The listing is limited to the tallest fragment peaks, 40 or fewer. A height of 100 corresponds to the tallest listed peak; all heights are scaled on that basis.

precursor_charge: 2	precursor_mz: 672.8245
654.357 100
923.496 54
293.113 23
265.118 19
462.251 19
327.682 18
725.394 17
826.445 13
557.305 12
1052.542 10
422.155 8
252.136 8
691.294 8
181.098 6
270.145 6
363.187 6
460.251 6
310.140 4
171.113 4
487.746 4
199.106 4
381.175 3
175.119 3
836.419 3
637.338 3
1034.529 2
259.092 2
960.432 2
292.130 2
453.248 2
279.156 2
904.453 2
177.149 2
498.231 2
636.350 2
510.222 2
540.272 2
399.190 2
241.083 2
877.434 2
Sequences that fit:
1) YEEPTAPPPSTR | very high
Modifications: none
Calculated mass: 1343.6357 Da
Bond coverage: 8 of 11
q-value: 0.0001
Ions assigned: 175.119 [y1], 460.251 [y4], 557.305 [y5], 654.357 [y6], 327.682 [y6++], 725.394 [y7], 826.445 [y8], 923.496 [y9], 462.251 [y9++], 1052.542 [y10], 293.113 [b2], 422.155 [b3], 691.294 [b6], 540.272 [y5-NH3], 636.350 [y6-H2O], 453.248 [y9-H2O++], 1034.529 [y10-H2O], 265.118 [a2], 171.113 [PT-CO internal], 181.098 [PT-H2O internal], 199.106 [PT internal], 241.083 [EE-H2O internal], 252.136 [PTA-H2O internal], 259.092 [EE internal], 270.145 [PTA internal], 399.190 [EPTA internal]

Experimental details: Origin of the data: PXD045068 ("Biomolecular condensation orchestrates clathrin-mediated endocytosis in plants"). The sample was taken from Arabidopsis thaliana. Conditions of this sample: strain: PSB-D; material: cell suspension culture. The protease used was trypsin. Spectrometer: Q Exactive.